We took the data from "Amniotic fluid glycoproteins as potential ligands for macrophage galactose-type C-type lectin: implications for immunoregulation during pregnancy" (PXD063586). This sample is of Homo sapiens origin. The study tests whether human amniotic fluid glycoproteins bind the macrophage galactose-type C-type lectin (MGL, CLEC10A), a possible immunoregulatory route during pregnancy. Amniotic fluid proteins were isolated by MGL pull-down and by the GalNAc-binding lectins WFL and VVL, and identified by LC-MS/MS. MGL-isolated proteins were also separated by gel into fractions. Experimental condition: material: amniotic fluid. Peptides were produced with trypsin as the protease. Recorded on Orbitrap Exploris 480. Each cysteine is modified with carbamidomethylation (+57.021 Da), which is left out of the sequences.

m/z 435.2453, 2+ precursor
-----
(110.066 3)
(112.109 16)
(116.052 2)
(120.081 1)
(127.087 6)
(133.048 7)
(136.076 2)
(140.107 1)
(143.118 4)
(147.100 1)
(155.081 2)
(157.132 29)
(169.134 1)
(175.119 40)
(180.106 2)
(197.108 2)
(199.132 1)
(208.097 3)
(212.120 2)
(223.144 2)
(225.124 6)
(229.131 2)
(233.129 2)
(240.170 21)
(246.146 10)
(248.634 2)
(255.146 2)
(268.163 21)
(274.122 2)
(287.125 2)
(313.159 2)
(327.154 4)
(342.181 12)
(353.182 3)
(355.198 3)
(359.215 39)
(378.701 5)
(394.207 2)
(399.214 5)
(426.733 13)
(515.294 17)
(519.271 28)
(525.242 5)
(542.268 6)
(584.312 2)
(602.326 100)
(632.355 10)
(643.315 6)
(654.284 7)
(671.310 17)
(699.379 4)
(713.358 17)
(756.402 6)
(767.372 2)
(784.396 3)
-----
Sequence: [Delta:H(2)C(2)]-LAGSKDPR (confidence 35%)
Precursor neutral mass: 868.476 Da
Assigned peaks: 140.11 b1; 175.12 y1; 240.17 a3; 255.15 y2-NH3; 268.16 b3; 355.20 b4; 426.73 prec-NH3 2+; 515.29 y4; 584.31 y5-H2O; 602.33 y5; 713.36 y7-NH3